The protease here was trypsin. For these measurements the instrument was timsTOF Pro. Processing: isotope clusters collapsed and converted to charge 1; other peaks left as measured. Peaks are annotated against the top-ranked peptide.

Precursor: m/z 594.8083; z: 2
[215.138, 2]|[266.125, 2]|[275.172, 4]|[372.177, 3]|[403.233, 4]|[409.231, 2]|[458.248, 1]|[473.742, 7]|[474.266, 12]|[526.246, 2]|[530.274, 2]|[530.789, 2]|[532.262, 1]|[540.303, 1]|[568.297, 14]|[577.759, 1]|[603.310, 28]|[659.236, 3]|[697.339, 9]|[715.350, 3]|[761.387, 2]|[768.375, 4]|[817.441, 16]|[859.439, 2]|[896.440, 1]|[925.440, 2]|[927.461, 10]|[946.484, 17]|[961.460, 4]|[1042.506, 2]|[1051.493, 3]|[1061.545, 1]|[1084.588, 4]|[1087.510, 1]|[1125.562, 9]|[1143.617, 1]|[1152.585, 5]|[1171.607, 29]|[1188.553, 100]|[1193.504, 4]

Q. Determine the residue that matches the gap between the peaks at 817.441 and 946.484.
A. They sit 129.043 apart, and that matches glutamate (E) (residue mass 129.043).

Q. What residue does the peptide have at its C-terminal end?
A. Lysine (K)

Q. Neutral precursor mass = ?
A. 1187.602 Da = 2 × (m/z − 1.00728).

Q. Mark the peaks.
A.
275.172 y2
403.233 y3
474.266 y4
603.310 y5
817.441 y6
946.484 y7
473.742 y7^2
372.177 b3
715.350 b5
1042.506 b8
568.297 b4-H2O
697.339 b5-H2O
768.375 b6-H2O
896.440 b7-H2O
215.138 a2

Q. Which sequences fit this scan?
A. EIEK(+86.04)EAQQK (90%)

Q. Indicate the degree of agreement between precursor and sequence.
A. Theoretical m/z 594.8090; mass error -1.1 ppm.

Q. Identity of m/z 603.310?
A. The annotation at m/z 603.310 is y5, which stands for the last 5 residues (EAQQK), charge 1+.